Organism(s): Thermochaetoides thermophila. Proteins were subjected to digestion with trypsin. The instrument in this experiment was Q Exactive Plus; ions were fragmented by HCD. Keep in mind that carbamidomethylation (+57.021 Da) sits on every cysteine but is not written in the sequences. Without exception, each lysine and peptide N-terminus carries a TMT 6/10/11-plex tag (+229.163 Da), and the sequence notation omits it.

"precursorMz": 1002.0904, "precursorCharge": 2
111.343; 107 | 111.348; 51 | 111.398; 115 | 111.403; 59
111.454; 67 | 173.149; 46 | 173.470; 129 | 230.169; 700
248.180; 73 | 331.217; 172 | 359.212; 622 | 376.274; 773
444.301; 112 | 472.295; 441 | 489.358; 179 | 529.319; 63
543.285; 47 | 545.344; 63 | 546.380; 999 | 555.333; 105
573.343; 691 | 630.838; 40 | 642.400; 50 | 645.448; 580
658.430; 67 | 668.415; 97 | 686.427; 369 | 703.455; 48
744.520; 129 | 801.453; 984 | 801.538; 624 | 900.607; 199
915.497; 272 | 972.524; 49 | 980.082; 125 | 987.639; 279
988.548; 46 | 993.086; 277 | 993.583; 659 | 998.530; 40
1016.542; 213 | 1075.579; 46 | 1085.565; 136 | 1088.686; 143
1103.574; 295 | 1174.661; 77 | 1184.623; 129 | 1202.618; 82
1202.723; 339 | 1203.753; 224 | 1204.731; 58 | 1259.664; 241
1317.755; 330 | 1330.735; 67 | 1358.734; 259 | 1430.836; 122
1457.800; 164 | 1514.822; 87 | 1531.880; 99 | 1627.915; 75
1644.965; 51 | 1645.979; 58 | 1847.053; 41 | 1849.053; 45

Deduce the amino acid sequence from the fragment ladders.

For the precursor at m/z 1002.0904 in charge state 2+, the neutral mass is 2002.166 Da.

y series, reading in from the C-terminus, initial value water plus a proton (19.018):
y1 376.274: +357.256 = K(+229.16)
y2 489.358: +113.084 = L/I
y3 546.380: +57.022 = G
y4 645.448: +99.068 = V
y5 744.520: +99.072 = V
y6 801.538: +57.018 = G
y7 900.607: +99.069 = V
y8 987.639: +87.032 = S
y9 1088.686: +101.047 = T
y10 1202.723: +114.037 = N
y11 1317.755: +115.032 = D
y12 1430.836: +113.081 = L/I
y13 1531.880: +101.044 = T
y14 1644.965: +113.085 = L/I
The last y ion falls 358.21 short of MH+, which corresponds to E with the terminal +229.16

b ladder, starting at 1.007 for a proton, read from the N-terminus:
b1 359.212: +358.205 = E with the terminal +229.16
b2 472.295: +113.083 = L/I
b3 573.343: +101.048 = T
b4 686.427: +113.084 = L/I
b5 801.453: +115.026 = D
b6 915.497: +114.044 = N
b7 1016.542: +101.045 = T
b8 1103.574: +87.032 = S
b 1259.664: +156.090 = a gap, perhaps R, or G + V
b 1358.734: +99.070 = V
b 1457.800: +99.066 = V
b 1514.822: +57.022 = G
b 1627.915: +113.093 = L/I
Remaining mass between the last b ion and MH+ - H2O: 357.25 = K(+229.16)

Calculated mass 2002.172 Da; matched peptide ELTIDNTSVGVVGIK. The masses do not tell L from I, so that choice is not read from the ladders.

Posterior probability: 0.99
Assigned peaks: 546.380 is y3, 801.453 is b5, 376.274 is y1, 230.169 is intact tag, 573.343 is b3, 993.583 is precursor-NH3^2, 801.538 is y6, 359.212 is b1, 645.448 is y4, 472.295 is b2, 686.427 is b4, 1202.723 is y10, 1317.755 is y11, 1103.574 is b8, 987.639 is y8, 993.086 is precursor-H2O^2, 915.497 is b6, 1358.734 is b11, 1259.664 is b10, 1016.542 is b7, 900.607 is y7, 489.358 is y2, 331.217 is a1, 1457.800 is b12, 1088.686 is y9, 1085.565 is b8-H2O, 1184.623 is b9-H2O, 744.520 is y5, 1430.836 is y12, 444.301 is a2, 555.333 is b3-H2O, 1531.880 is y13, 668.415 is b4-H2O, 1514.822 is b13, 1627.915 is b14, 1330.735 is a11, 658.430 is a4, 545.344 is a3, 1645.979 is y14 13C, 1644.965 is y14, 988.548 is a7, 1075.579 is a8, 998.530 is b7-H2O